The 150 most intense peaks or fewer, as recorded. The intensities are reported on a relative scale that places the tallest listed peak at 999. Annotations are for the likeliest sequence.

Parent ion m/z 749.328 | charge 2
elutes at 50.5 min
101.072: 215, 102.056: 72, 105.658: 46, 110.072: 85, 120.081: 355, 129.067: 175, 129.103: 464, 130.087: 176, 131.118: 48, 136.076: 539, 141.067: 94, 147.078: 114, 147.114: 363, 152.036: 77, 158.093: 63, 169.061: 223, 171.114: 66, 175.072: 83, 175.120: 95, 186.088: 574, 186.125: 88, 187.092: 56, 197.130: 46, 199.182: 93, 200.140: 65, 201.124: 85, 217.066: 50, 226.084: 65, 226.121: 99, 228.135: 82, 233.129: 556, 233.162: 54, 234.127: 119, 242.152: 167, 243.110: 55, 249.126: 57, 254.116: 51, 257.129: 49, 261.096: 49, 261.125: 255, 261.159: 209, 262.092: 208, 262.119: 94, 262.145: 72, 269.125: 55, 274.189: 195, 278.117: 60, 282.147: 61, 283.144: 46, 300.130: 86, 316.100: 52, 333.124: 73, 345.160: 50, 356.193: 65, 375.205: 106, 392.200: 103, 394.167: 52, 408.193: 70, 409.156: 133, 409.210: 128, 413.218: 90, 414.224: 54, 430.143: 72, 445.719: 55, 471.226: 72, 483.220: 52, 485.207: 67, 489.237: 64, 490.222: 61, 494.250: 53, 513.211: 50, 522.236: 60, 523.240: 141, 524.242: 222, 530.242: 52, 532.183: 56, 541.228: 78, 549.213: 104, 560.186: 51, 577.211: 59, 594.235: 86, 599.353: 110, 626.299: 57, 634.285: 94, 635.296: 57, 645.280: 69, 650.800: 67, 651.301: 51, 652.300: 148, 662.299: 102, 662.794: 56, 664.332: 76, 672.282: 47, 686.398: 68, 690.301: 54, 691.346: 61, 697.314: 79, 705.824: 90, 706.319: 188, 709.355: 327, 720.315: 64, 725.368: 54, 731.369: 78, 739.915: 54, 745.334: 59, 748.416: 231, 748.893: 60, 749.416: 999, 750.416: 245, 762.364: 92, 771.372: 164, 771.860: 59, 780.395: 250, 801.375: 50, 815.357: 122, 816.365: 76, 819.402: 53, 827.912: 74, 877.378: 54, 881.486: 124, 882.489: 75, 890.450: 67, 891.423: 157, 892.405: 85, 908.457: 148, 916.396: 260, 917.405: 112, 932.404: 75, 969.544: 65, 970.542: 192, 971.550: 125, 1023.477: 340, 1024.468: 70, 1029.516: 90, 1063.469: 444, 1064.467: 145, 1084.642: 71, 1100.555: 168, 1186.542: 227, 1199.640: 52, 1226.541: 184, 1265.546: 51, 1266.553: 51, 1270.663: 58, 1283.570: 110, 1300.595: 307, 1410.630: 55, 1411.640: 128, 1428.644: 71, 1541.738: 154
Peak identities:
y1 +K 147.114
y2 +N 261.159
y3 +M 392.200
y4 +M 523.240
y6 +YE 815.357
y7 +T 916.396
y8 +F 1063.469
y9 +Y 1226.541
y10++ +P 662.299
y11 +S 1410.630
y11++ 705.824
b2 +SS 175.072
y1-H2O 129.103
y1-NH3 130.087
y5-H2O 634.285
y11-NH3++ 697.314
b3-H2O 254.116
a2 147.078
int(TYE) 394.167
int(PYF) 408.193
imm. E 102.056
imm. F 120.081
imm. Y 136.076
y6 iso1 816.365
y7 iso1 917.405
y8 iso1 1064.467
Top candidate: SSPYFTYEMMNK
Probability correct: 99%
PTMs: none; Share of listed intensity explained: 25%; Bonds covered: 10 of 11; Protein's organism: Saccharomyces cerevisiae; Observed mass: 1496.641 Da

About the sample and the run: This sample is of Saccharomyces cerevisiae origin. The sample: material: mitochondria; genotype: fmp40 deletion; method: Orbitrap Exploris 480, DDA positive mode. Digestion protease: trypsin. Fragment ions were generated by HCD.